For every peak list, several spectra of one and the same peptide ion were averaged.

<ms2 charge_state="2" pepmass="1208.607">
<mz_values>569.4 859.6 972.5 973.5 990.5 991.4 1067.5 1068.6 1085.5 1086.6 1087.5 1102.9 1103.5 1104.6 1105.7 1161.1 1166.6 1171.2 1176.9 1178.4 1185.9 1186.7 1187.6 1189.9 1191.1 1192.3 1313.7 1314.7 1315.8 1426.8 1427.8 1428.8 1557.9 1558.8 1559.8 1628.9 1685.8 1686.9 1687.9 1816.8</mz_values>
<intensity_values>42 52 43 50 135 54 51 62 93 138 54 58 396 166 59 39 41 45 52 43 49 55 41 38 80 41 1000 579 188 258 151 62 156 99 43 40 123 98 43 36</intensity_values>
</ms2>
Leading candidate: LVNVSSMGAMIPFQMVAAYASTK
Certainty: 90%
Modified residues: none | Species: Rattus norvegicus
Peak labels: y(5) 569.4 | b(9) 859.6 | b(10)-H2O 972.5 | b(10)-NH3 973.5 | b(10) 990.5 | b(10) iso1 991.4 | b(11)-H2O 1085.5 | b(11)-NH3 1086.6 | b(11)-NH3 iso1 1087.5 | y(21)^2 1102.9 | b(11) 1103.5 | b(11) iso1 1104.6 | y(12) 1313.7 | y(12) iso1 1314.7 | y(13) 1426.8 | y(13) iso1 1427.8 | y(14) 1557.9 | y(14) iso1 1558.8 | y(15) 1628.9 | y(16) 1685.8 | y(16) iso1 1686.9 | y(17) 1816.8

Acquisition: organism=Rattus norvegicus. Method used for fragmentation: CID. Fragment masses are of low resolution, good to about 0.5 m/z.